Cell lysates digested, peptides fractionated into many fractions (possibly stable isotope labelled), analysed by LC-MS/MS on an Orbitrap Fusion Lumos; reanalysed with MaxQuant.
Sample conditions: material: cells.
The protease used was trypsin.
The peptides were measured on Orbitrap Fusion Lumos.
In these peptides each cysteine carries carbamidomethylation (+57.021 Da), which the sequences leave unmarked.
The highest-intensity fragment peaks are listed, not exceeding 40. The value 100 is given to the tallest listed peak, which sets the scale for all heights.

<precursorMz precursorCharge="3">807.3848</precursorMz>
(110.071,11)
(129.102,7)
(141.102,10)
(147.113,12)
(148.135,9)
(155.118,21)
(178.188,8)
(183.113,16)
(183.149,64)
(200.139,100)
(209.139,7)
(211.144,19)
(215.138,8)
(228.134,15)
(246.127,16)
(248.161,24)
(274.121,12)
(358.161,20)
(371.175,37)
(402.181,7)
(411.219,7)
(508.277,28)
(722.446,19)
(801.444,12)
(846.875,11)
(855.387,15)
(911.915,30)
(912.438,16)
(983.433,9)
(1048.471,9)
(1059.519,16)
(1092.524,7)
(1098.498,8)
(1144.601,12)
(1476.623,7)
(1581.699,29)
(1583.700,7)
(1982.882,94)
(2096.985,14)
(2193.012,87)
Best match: NIPICLQAEEQERDESPYTK
Match confidence: 0.99
Other candidates: none
Monoisotopic mass: 2419.1326 Da | Explained intensity: 73% | Bond coverage: 10 of 19 | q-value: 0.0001 | Observed mass: 2419.133 Da
Matched peaks:
(110.071,11) <unknown>
(129.102,7) <y1-H2O>
(141.102,10) <unknown>
(147.113,12) <y1>
(148.135,9) <unknown>
(155.118,21) <unknown>
(178.188,8) <unknown>
(183.113,16) <unknown>
(183.149,64) <IP-CO internal>
(200.139,100) <a2>
(209.139,7) <unknown>
(211.144,19) <IP internal>
(215.138,8) <unknown>
(228.134,15) <b2>
(246.127,16) <y4-NH3^2>
(248.161,24) <y2>
(274.121,12) <IC internal>
(358.161,20) <unknown>
(371.175,37) <PIC internal>
(402.181,7) <CLQ internal>
(411.219,7) <y3>
(508.277,28) <y4>
(722.446,19) <unknown>
(801.444,12) <unknown>
(846.875,11) <y14-NH3^2>
(855.387,15) <y14^2>
(911.915,30) <y15^2>
(912.438,16) <unknown>
(983.433,9) <y16-NH3^2>
(1048.471,9) <y17^2>
(1059.519,16) <unknown>
(1092.524,7) <unknown>
(1098.498,8) <unknown>
(1144.601,12) <unknown>
(1476.623,7) <unknown>
(1581.699,29) <y13>
(1583.700,7) <unknown>
(1982.882,94) <y16>
(2096.985,14) <unknown>
(2193.012,87) <y18>